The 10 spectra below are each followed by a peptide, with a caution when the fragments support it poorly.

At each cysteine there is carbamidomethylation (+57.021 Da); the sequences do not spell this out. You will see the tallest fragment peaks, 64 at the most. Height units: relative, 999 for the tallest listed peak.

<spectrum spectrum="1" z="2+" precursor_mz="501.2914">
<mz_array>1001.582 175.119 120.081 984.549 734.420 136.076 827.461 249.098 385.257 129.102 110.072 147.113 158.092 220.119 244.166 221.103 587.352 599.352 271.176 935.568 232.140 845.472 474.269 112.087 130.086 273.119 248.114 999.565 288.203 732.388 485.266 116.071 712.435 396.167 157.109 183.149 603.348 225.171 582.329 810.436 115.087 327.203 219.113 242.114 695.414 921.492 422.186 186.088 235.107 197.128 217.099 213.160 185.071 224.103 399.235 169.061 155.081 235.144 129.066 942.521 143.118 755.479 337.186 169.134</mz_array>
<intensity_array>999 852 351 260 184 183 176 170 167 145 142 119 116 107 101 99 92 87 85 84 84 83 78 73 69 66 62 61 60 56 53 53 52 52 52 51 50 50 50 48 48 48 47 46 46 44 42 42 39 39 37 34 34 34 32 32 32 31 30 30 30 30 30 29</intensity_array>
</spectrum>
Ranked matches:
#1 RIESLIDR (95%)
Chemical formula: C42H76N14O14; Calculated mass: 1000.5665 Da; Explained intensity: 28%; Neutral mass: 1000.568 Da
Fragment matches: 175.12 [y1], 827.46 [b7], 158.09 [y1-NH3], 599.35 [b5], 845.47 [y7], 112.09 [immonium R-NH3], 273.12 [y2-NH3], 732.39 [y6], 712.44 [b6], 157.11 [y1-H2O], 603.35 [y5], 582.33 [b5-NH3], 810.44 [b7-NH3], 695.41 [b6-NH3], 399.24 [b3]

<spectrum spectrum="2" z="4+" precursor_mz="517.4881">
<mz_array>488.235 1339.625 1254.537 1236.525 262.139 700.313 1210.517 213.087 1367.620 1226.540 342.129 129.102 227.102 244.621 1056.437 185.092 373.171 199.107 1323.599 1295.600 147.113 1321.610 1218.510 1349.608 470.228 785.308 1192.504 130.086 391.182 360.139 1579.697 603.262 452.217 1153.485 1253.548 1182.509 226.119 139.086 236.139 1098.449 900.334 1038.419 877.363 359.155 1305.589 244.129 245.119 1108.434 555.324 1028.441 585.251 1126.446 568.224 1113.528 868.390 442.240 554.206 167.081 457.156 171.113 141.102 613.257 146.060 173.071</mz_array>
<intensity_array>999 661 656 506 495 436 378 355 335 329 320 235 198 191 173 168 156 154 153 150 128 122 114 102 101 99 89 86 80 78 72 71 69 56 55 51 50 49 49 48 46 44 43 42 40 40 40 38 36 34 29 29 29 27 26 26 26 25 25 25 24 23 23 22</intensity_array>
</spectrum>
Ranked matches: not identified
Neutral mass: 2065.923 Da

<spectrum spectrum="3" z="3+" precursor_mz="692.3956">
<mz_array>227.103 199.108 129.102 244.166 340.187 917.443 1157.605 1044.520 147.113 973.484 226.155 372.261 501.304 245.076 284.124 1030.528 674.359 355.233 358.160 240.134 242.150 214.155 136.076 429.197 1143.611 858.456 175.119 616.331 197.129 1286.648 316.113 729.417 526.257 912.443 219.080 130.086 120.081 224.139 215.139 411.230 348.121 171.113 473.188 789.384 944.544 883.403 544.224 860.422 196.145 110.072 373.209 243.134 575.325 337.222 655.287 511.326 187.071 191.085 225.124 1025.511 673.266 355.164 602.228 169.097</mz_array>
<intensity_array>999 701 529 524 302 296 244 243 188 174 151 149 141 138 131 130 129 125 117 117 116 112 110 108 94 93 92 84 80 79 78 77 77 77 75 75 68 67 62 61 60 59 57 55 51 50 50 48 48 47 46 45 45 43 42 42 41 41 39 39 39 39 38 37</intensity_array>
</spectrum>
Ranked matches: not identified
Neutral mass: 2074.165 Da

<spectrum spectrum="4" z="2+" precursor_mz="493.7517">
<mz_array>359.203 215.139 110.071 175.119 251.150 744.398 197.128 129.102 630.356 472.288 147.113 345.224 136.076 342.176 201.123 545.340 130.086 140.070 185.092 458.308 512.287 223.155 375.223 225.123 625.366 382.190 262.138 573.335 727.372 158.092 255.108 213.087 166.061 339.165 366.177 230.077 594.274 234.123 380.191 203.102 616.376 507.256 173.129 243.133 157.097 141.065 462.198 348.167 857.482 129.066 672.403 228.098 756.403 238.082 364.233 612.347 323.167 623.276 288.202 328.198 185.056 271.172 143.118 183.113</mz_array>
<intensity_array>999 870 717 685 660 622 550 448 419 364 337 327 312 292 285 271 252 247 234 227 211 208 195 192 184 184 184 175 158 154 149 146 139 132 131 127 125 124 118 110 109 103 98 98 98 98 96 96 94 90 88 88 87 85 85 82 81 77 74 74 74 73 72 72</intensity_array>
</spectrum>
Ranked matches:
#1 ETMLHLDK (95%)
Chemical formula: C42H71N11O14S; Calculated mass: 985.4903 Da; Explained intensity: 21%; Neutral mass: 985.489 Da
Fragment matches: 110.07 [immonium H], 129.10 [y1-H2O], 147.11 [y1], 130.09 [y1-NH3], 512.29 [y4], 375.22 [y3], 625.37 [y5], 262.14 [y2], 213.09 [b2-H2O], 594.27 [b5-H2O], 203.10 [a2], 756.40 [y6]

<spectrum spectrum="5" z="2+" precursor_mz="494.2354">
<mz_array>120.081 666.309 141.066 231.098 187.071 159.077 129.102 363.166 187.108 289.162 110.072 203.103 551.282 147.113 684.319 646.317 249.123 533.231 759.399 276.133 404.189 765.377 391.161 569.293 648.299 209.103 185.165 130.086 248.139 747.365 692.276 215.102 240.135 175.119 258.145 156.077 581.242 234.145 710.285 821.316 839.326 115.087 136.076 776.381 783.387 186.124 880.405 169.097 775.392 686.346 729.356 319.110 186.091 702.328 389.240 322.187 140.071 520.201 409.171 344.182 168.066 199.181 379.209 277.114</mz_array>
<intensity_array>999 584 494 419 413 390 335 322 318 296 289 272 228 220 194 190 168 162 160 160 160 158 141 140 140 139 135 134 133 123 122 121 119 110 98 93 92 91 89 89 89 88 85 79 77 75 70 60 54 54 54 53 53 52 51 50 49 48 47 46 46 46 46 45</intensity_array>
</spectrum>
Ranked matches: unknown
Neutral mass: 986.456 Da

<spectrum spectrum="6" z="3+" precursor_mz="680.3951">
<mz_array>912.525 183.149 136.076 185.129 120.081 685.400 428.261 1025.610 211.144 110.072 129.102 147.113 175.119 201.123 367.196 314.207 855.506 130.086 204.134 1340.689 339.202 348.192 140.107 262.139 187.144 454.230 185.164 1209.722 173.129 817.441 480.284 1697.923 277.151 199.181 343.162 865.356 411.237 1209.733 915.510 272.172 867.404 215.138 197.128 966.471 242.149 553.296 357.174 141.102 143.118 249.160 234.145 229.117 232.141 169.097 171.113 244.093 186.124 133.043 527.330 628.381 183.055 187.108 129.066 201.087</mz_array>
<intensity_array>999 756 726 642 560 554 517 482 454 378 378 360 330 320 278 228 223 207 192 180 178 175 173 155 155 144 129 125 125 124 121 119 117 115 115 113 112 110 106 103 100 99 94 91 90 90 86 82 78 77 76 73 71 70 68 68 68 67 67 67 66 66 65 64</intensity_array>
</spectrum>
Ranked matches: unknown
Neutral mass: 2038.163 Da

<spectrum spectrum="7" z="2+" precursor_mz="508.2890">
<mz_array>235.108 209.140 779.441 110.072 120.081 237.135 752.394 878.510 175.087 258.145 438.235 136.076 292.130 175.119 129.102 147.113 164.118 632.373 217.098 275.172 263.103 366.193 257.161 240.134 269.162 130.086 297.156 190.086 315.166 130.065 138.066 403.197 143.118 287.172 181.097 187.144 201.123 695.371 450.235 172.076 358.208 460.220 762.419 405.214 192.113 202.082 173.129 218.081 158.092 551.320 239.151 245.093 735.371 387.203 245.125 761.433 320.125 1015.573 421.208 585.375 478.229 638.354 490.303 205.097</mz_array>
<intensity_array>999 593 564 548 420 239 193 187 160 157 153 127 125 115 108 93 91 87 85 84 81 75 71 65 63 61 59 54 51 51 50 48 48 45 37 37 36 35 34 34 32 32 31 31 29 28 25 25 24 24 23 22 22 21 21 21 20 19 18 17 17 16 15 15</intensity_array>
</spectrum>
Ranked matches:
#1 HVFGSLLSR (80%)
Neutral mass: 1014.563 Da
Fragment matches: 209.14 [a2], 779.44 [y7], 110.07 [immonium H], 120.08 [immonium F], 237.14 [b2], 878.51 [y8], 258.15 [int(GSL)], 292.13 [int(FGS)], 175.12 [y1], 632.37 [y6], 366.19 [b3-H2O], 240.13 [int(GSL-H2O)], 201.12 [int(SL)], 358.21 [y3-NH3], 762.42 [y7-NH3], 405.21 [int(FGSL)], 173.13 [int(SL-CO)], 158.09 [y1-NH3], 245.13 [y2-NH3], 761.43 [y7-H2O], 1015.57 [prec], 205.10 [int(FG)]

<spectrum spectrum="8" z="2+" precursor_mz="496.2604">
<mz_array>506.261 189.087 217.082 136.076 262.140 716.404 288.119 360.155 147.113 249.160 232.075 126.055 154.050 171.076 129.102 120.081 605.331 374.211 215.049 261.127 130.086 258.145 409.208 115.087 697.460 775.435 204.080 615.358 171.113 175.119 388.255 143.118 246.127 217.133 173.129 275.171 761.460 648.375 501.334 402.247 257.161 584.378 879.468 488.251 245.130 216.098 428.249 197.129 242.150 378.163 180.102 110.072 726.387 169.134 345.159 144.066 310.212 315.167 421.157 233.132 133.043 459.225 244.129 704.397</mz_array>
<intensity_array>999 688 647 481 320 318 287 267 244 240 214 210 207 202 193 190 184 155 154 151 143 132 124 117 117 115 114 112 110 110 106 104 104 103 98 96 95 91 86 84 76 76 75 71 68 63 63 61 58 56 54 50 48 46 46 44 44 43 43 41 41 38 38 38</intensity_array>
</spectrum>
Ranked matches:
#1 SEAVVPFDK (98%)
Chemical formula: C45H70N10O15; Calculated mass: 990.5022 Da; Explained intensity: 52%; Neutral mass: 990.506 Da
Fragment matches: 506.26 [y4], 189.09 [a2], 217.08 [b2], 262.14 [y2], 288.12 [b3], 360.16 [int(PFD)], 147.11 [y1], 129.10 [y1-H2O], 120.08 [immonium F], 605.33 [y5], 130.09 [y1-NH3], 409.21 [y3], 775.44 [y7], 171.11 [int(AV)], 143.12 [int(AV-CO)], 217.13 [int(PF-CO)], 488.25 [y4-H2O], 245.13 [int(PF)], 197.13 [int(VP)], 169.13 [int(VP-CO)], 459.23 [int(VPFD)], 244.13 [y2-H2O], 704.40 [y6]

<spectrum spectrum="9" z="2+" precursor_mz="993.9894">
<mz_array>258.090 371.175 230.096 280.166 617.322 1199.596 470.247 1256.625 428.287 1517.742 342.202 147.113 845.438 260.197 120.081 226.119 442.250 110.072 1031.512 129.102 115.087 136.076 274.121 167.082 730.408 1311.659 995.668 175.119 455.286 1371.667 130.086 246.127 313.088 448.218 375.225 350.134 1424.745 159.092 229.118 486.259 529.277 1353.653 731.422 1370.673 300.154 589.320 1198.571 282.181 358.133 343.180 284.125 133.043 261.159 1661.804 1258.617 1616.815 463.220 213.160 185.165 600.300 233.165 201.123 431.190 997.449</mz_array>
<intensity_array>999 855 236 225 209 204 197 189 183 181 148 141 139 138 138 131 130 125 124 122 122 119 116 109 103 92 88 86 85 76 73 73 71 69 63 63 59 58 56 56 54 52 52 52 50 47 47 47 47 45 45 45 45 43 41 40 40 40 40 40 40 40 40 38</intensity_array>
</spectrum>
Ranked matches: no peptide assigned
Neutral mass: 1985.964 Da

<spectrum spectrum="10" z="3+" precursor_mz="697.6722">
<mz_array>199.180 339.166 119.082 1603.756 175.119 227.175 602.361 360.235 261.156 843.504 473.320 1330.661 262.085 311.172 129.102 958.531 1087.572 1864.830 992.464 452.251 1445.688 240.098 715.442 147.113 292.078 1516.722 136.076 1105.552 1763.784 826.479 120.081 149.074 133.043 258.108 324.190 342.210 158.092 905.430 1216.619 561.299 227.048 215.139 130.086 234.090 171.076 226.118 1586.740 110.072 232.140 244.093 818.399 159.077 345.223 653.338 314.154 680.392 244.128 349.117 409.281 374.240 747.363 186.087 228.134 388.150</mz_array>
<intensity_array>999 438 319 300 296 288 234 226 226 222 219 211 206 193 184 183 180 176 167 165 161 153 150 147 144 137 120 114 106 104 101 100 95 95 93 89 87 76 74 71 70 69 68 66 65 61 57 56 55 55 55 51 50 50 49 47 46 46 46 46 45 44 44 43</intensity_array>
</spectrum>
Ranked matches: no confident match
Neutral mass: 2089.995 Da

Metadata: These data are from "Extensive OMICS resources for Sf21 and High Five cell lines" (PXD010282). The study covers Spodoptera frugiperda and Trichoplusia ni. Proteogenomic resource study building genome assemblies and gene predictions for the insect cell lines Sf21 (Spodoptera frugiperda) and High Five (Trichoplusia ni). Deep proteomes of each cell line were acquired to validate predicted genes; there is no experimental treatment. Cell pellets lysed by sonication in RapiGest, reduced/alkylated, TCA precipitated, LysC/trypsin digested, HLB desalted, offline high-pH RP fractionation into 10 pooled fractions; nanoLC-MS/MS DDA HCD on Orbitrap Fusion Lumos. The protease here was trypsin. Fragments with a clear isotope pattern were recalculated as singly charged ions.